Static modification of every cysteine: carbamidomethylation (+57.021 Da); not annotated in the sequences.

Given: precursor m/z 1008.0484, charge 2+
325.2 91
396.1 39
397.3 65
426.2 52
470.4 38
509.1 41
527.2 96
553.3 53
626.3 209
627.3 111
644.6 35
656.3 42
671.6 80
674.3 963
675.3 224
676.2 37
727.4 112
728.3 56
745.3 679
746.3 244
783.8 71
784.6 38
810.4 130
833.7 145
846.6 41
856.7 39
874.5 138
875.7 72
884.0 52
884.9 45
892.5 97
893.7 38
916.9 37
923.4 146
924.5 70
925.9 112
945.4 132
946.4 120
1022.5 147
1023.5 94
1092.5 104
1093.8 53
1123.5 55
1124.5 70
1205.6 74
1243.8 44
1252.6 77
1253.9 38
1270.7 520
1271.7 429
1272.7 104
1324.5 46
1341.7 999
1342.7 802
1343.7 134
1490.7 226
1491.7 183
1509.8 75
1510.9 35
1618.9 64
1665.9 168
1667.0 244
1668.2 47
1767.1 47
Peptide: [Delta:H(2)C(2)]-TGVIKPGMIVTFAPAGVTTE
Reliability: favoured
Matched peaks:
b13	1341.7
y7	674.3
b13 M+1	1342.7
y8	745.3
b12	1270.7
b12 M+1	1271.7
y8 M+1	746.3
y15	1490.7
y7 M+1	675.3
y15 M+1	1491.7
b17	1665.9
b10	1022.5
b9	923.4
b8	810.4
y8-18	727.4
y11	1092.5
y9	892.5
b10 M+1	1023.5
b13^2	671.6
b12-18	1252.6
b15	1509.8
y12	1205.6
b9 M+1	924.5
b4	397.3
y16	1618.9
b11	1123.5
b18^2	884.0
b18	1767.1
y7-18	656.3
b15 M+1	1510.9

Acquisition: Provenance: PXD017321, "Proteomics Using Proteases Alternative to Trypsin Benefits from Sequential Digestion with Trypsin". The sample was obtained from Schizosaccharomyces pombe OY26. Sample details: strain: oy26; material: whole cell lysate; extract: in-gel digest with GluC. Proteins were digested with Glu-C. How were the spectra acquired? On LTQ Orbitrap Elite, using CID. Low-resolution MS/MS; allow 0.5 m/z on fragment masses.